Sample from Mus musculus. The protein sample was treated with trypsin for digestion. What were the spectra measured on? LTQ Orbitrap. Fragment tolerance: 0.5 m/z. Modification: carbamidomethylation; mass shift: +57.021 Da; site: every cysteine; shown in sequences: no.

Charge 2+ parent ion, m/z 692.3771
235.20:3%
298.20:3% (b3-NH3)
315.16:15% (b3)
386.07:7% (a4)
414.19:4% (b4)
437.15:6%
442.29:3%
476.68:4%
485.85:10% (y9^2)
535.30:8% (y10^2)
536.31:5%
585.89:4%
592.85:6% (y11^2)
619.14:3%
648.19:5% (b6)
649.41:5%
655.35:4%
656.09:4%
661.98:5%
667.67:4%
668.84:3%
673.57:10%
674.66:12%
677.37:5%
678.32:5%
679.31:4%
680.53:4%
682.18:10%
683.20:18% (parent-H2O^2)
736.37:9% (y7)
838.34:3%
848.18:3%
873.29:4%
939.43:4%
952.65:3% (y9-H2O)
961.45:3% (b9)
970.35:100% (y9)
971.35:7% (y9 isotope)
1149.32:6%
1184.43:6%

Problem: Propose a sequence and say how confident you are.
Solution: AQDVPHSLLQGGR[Label:13C(6)] [confident]